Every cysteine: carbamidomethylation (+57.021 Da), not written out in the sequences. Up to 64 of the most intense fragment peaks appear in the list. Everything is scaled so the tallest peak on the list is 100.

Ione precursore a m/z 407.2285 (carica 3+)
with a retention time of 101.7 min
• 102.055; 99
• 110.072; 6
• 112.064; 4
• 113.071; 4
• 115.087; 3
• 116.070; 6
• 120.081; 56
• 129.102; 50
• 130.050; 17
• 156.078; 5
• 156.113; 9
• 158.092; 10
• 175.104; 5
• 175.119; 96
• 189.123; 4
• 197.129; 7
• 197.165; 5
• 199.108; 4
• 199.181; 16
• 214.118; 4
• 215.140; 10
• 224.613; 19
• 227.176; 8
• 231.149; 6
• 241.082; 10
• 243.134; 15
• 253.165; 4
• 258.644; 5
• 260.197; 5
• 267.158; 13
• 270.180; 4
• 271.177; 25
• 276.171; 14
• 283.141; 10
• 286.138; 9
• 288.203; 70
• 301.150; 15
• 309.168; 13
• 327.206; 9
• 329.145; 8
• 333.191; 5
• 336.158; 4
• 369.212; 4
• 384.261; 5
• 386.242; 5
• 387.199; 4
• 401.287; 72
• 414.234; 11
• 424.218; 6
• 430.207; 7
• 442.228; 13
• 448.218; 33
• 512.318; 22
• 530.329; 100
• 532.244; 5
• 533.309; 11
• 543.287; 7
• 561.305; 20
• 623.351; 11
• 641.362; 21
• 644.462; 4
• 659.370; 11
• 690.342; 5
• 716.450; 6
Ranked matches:
* FKGDLEELLR | 0.98
Calculated monoisotopic mass: 1218.6608 Da
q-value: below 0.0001
From protein: Uncharacterized protein (CHLRE_09g389150v5, A0A2K3DDM6)
Species: Chlamydomonas reinhardtii
Measured neutral mass: 1218.664 Da
Residues the ladder does not order: F1-K2
Interpreted peaks: 175.119 = y1; 288.203 = y2; 401.287 = y3; 530.329 = y4; 659.370 = y5; 276.171 = b2; 333.191 = b3; 448.218 = b4; 224.613 = b4(2+); 561.305 = b5; 690.342 = b6; 158.092 = y1-NH3; 271.177 = y2-NH3; 384.261 = y3-NH3; 512.318 = y4-H2O; 641.362 = y5-H2O; 430.207 = b4-H2O; 543.287 = b5-H2O; 533.309 = a5; 199.181 = LL-CO internal; 215.140 = LE-CO internal; 227.176 = LL internal; 243.134 = LE internal; 286.138 = GDL internal; 301.150 = KGD internal; 414.234 = KGDL internal; 102.055 = imm E; 120.081 = imm F

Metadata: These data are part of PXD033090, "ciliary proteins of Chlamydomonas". This sample is of Chlamydomonas reinhardtii origin. Experimental condition: strain: 21gr (CC-1690, mt+); genotype: wild type; material: cilia. Enzymatic digestion was performed using trypsin. Instrument used: Q Exactive HF. Fragmentation used: HCD.